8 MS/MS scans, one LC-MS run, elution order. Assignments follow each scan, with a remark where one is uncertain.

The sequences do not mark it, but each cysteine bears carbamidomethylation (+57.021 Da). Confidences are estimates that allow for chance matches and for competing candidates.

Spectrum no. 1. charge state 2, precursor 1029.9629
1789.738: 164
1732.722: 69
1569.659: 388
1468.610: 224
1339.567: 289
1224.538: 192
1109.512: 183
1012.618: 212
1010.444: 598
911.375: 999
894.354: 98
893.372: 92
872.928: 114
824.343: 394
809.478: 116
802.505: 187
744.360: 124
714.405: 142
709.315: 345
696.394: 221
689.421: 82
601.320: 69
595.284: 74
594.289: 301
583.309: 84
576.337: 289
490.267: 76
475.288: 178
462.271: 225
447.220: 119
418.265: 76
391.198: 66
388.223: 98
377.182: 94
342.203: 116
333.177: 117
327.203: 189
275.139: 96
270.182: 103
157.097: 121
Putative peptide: GVLGYTEDDVVSN[+0.9840]DFNGEK
Conf.: 0.98
Precursor mass error: +2.3 ppm
Protein match: Glyceraldehyde-3-phosphate dehydrogenase (gapA, A0A6L9JG18)
Order not fixed by the main ion series: G1-V2, G17-K19
Identified fragments:
333.177: y3+
447.220: y4+
594.289: y5+
709.315: y6+
824.343: y7+
911.375: y8+
1010.444: y9+
1109.512: y10+
1224.538: y11+
1339.567: y12+
1468.610: y13+
1569.659: y14+
1732.722: y15+
1789.738: y16+
157.097: b2+
270.182: b3+
327.203: b4+
490.267: b5+
893.372: y8-H2O+
894.354: y8-NH3+
462.271: a5+
595.284: y5+ iso1

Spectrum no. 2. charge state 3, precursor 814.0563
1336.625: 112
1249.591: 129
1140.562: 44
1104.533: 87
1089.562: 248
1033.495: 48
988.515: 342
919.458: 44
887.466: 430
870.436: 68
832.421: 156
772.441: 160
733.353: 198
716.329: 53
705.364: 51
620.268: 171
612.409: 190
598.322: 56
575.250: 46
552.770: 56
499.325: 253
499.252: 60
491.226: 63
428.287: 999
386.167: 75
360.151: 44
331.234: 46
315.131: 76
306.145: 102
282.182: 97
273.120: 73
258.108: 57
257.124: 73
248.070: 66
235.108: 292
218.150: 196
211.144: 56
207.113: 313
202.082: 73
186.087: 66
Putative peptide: AYAGQEIVSNASCTTN[+0.9840]CLAPLAK
Conf.: 0.99
Precursor mass error: +2.5 ppm
Protein match: Glyceraldehyde-3-phosphate dehydrogenase (gapA, A0A6L9JG18)
Order not fixed by the main ion series: A1-Y2, G4-Q5, A22-K23
Identified fragments:
218.150: y2+
331.234: y3+
428.287: y4+
499.325: y5+
612.409: y6+
772.441: y7+
887.466: y8+
988.515: y9+
1089.562: y10+
1249.591: y11+
1336.625: y12+
235.108: b2+
306.145: b3+
491.226: b5+
620.268: b6+
733.353: b7+
832.421: b8+
919.458: b9+
1033.495: b10+
1104.533: b11+
870.436: y8-NH3+
716.329: b7-NH3+
207.113: a2+
705.364: a7+
186.087: int. GQ
202.082: int. SN
211.144: int. PL
248.070: int. SC
257.124: int. AGQ
258.108: int. QE
273.120: int. SNA
282.182: int. LAP
315.131: int. GQE
360.151: int. SNAS
386.167: int. AGQE

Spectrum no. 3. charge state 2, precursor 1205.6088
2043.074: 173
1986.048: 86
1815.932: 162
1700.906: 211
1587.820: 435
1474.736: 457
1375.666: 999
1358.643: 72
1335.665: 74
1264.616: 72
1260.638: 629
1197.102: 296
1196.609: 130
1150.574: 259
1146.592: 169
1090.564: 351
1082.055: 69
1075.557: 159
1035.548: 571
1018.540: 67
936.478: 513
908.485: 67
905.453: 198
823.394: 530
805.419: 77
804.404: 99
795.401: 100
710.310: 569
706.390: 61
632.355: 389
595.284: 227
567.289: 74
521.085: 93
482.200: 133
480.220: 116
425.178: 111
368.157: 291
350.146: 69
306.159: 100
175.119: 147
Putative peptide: TEHGGLDILVN[+0.9840]NAGITGDNLVMR
Conf.: 0.99
Precursor mass error: +3.0 ppm
Protein match: 3-oxoacyl-[acyl-carrier-protein] reductase (fabG, A0A6L9JFR1)
Order not fixed by the main ion series: T1-E2, G17-D18, N19-V21
Identified fragments:
175.119: y1+
306.159: y2+
632.355: y5+
804.404: y7+
905.453: y8+
1018.540: y9+
1075.557: y10+
1146.592: y11+
1260.638: y12+
1375.666: y13+
1474.736: y14+
1587.820: y15+
1700.906: y16+
1815.932: y17+
1986.048: y19+
1090.564: y21++
368.157: b3+
425.178: b4+
482.200: b5+
595.284: b6+
710.310: b7+
823.394: b8+
936.478: b9+
1035.548: b10+
1150.574: b11+
1264.616: b12+
1335.665: b13+
1358.643: y13-NH3+
1082.055: y21-NH3++
350.146: b3-H2O+
795.401: b16-NH3++
567.289: a6+
908.485: a9+
1196.609: p-H2O++
1197.102: p-NH3++
805.419: y7+ iso1

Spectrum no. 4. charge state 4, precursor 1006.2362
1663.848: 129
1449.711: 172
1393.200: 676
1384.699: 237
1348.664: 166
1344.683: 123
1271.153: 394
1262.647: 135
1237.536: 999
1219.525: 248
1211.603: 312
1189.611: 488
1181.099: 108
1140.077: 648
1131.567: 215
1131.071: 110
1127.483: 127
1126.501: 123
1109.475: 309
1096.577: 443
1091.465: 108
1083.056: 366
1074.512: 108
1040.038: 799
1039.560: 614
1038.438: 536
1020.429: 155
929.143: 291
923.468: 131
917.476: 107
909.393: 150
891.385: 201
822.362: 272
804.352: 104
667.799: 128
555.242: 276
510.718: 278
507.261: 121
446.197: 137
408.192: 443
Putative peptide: YPTAGSSSASEAQPFYVNSPFGITLTHN[+0.9840]GNLTNAHELK
Conf.: 0.75
Runners-up: YPTAGSSSASEAQPFYVNSPFGITLTHNGNLTN[+0.9840]AHELK (0.05); YPTAGSSSASEAQPFYVNSPFGITLTHNGN[+0.9840]LTNAHELK (0.05)
Same sequence; the site is what is uncertain.
Protein match: Amidophosphoribosyltransferase (purF, A0A6L9JTY7)
Identified fragments, assuming the first:
1039.560: y9+
1096.577: y10+
1211.603: y11+
1348.664: y12+
1449.711: y13+
1663.848: y15+
917.476: y17++
1083.056: y20++
1140.077: y21++
1189.611: y22++
1271.153: y23++
1344.683: y24++
1393.200: y25++
929.143: y25+++
822.362: b9+
909.393: b10+
1038.438: b11+
1109.475: b12+
1237.536: b13+
1131.071: y21-H2O++
1131.567: y21-NH3++
1181.099: y22-NH3++
1384.699: y25-NH3++
804.352: b9-H2O+
891.385: b10-H2O+
1020.429: b11-H2O+
1091.465: b12-H2O+
1219.525: b13-H2O+
408.192: int. PFY
446.197: int. NSPF
507.261: int. PFYV

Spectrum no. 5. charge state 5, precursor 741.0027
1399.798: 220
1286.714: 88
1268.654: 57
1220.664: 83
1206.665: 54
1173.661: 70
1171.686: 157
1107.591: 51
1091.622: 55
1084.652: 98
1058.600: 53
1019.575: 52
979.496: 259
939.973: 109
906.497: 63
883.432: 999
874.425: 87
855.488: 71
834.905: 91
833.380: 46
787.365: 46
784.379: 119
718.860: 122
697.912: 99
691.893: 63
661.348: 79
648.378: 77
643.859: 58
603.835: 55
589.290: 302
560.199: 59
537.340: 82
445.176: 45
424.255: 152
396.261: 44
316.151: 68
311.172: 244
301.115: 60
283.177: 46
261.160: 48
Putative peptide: DISPQAPTHILIIPNVLIPTMN[+0.9840]DVKPEHEAALGR
Conf.: 0.40
Identified fragments:
979.496: y9+
1107.591: y10+
1206.665: y11+
603.835: y11++
661.348: y12++
718.860: y13++
784.379: y14++
834.905: y15++
883.432: y16++
589.290: y16+++
939.973: y17++
316.151: b3+
1286.714: b12+
643.859: b12++
1399.798: b13+
855.488: b16++
874.425: y16-H2O++
691.893: b13-NH3++
311.172: int. PNV
424.255: int. IPNV
445.176: int. PTMN[+0.9840]
537.340: int. PNVLI
560.199: int. PTMN[+0.9840]D

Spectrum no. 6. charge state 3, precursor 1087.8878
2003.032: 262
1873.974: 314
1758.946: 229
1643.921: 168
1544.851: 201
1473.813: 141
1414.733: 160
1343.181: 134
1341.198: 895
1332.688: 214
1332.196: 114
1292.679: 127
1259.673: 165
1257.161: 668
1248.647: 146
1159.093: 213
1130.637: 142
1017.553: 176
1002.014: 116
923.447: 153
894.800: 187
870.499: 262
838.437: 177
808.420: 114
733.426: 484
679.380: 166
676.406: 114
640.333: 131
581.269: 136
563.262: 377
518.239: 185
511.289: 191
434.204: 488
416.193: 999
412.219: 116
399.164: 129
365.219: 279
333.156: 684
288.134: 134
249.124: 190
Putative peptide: NAFTFPAPVTNVEN[+0.9840]DVATLELFHGPTLAFK
Conf.: 0.95
Precursor mass error: +0.7 ppm
Protein match: Threonine synthase (thrC, A0A6L9JS78)
Order not fixed by the main ion series: N1-F3, P8-V9, T10-V12, T18-E20, F22-H23, P25-L27, A28-K30
Identified fragments:
365.219: y3+
676.406: y6+
733.426: y7+
1017.553: y9+
1130.637: y10+
1473.813: y13+
1544.851: y14+
1643.921: y15+
1758.946: y16+
1873.974: y17+
1002.014: y18++
1159.093: y21++
1257.161: y23++
1292.679: y24++
1341.198: y25++
1414.733: y26++
333.156: b3+
434.204: b4+
581.269: b5+
1248.647: y23-NH3++
1332.196: y25-H2O++
1332.688: y25-NH3++
416.193: b4-H2O+
563.262: b5-H2O+
249.124: int. FT
412.219: int. PVTN
511.289: int. PVTNV
640.333: int. PVTNVE

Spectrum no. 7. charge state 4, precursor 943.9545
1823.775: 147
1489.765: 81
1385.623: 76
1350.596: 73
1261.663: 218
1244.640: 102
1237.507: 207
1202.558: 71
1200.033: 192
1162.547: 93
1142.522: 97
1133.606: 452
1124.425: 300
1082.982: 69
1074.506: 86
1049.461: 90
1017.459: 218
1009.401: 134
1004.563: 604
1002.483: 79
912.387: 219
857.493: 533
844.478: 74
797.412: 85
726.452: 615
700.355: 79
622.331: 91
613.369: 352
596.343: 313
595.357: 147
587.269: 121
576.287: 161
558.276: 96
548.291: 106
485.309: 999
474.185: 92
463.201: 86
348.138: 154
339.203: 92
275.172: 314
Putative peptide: FSMPLPMMNIIN[+0.9840]GGEHADNNVDIQEFMIQPIGAK
Conf.: 0.50
Runners-up: FSMPLPMMNIINGGEHADN[+0.9840]NVDIQEFMIQPIGAK (0.20); FSMPLPMMNIINGGEHADNN[+0.9840]VDIQEFMIQPIGAK (0.15)
Protein match: Enolase (eno, Q7N835)
Identified fragments, assuming the first:
275.172: y3+
485.309: y5+
613.369: y6+
726.452: y7+
857.493: y8+
1004.563: y9+
1133.606: y10+
1261.663: y11+
1489.765: y13+
463.201: b4+
576.287: b5+
1049.461: b9+
1162.547: b10+
1142.522: b21++
1200.033: b22++
596.343: y6-NH3+
1244.640: y11-NH3+
622.331: y11-H2O++
348.138: b3-H2O+
558.276: b5-H2O+
548.291: a5+
339.203: int. IQP
474.185: int. PMMN
587.269: int. PMMNI
700.355: int. PMMNII

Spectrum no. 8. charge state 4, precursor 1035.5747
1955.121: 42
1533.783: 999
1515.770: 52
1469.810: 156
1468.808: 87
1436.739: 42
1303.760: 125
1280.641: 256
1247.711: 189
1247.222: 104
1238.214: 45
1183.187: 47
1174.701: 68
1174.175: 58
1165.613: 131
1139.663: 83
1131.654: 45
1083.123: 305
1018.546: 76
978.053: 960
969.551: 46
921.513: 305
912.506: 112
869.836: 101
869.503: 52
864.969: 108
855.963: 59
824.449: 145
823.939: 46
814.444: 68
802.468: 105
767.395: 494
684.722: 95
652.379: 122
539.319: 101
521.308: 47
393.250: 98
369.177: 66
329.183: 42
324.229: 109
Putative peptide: KPQEIEVPVIGGHSGVTILPLLSQIPGVN[+0.9840]FTDGELAALTK
Conf.: 0.70
Identified fragments:
802.468: y8+
1018.546: y10+
1165.613: y11+
1280.641: y12+
1436.739: y14+
1533.783: y15+
767.395: y15++
823.939: y16++
824.449: b7+
921.513: b8+
1247.711: b12+
814.444: b16++
864.969: b17++
1955.121: b19+
978.053: b19++
652.379: b19+++
684.722: b20+++
1083.123: b21++
1139.663: b22++
1183.187: b23++
1247.222: b24++
1303.760: b25++
869.503: b25+++
1515.770: y15-H2O+
855.963: b17-H2O++
912.506: b18-H2O++
969.551: b19-NH3++
1174.175: b23-H2O++
1238.214: b24-H2O++
324.229: int. ILP
329.183: int. LSQ
369.177: int. PGVN[+0.9840]
539.319: int. PLLSQ
869.836: b25+++ iso1

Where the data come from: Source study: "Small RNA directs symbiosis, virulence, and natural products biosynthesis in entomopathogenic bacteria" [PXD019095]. Sample species: Photorhabdus laumondii. enzyme=trypsin. The instrument used was Q Exactive.